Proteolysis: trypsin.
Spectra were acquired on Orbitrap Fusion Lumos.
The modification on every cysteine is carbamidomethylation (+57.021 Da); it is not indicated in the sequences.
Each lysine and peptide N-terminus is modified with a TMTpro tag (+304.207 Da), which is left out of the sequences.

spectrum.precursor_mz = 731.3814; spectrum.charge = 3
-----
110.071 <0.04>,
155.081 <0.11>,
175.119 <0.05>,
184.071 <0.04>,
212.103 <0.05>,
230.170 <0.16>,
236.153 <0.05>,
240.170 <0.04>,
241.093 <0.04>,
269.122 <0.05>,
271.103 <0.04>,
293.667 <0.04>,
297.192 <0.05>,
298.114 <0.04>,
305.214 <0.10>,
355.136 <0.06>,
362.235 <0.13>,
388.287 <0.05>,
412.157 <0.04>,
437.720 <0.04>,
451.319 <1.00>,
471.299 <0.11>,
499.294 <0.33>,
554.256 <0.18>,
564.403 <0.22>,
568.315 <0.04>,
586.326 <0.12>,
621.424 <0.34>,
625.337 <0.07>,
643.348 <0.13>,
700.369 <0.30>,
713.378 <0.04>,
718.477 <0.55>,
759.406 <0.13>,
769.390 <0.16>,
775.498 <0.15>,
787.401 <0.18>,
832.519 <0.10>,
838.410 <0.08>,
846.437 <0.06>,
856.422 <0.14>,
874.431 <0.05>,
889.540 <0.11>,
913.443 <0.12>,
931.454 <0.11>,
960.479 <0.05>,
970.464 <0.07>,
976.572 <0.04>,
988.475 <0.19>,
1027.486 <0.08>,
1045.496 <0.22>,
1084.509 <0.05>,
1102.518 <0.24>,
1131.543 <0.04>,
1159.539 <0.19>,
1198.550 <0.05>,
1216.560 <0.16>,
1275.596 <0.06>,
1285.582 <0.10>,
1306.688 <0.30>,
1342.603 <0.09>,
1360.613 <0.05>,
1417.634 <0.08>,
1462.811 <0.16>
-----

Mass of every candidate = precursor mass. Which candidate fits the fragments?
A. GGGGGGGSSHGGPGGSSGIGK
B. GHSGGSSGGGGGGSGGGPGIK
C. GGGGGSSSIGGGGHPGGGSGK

B - GHSGGSSGGGGGGSGGGPGIK. b and y ions matched in the spectrum: 3 for A, 25 for B and 2 for C.

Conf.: confident, 99%
Interpreted peaks: y1 = 451.319; y4 = 718.477; y3 = 621.424; b2 = 499.294; b5 = 700.369; b11 = 1102.518; b10 = 1045.496; y2 = 564.403; b9 = 988.475; b12 = 1159.539; b6 = 787.401; b13 = 1216.560; b6-18 = 769.390; y5 = 775.498; b7-18 = 856.422; b1 = 362.235; a6 = 759.406; b4 = 643.348; b3 = 586.326; b8-18 = 913.443; y7 = 889.540; b8 = 931.454; int(GP) = 155.081; a2 = 471.299; b14-18 = 1285.582; cleaved tag = 305.214; y6 = 832.519; b15-18 = 1342.603; y19-18(2+) = 838.410; b16 = 1417.634; b10-18 = 1027.486; b9-18 = 970.464; b4-18 = 625.337; a7 = 846.437; b11-18 = 1084.509; int(GGGP) = 269.122; b7 = 874.431; b13-18 = 1198.550; int(GGP) = 212.103; a9 = 960.479; b15 = 1360.613; b3-18 = 568.315; immonium H = 110.071; y8 = 976.572; a12 = 1131.543; b7(2+) = 437.720; b3(2+) = 293.667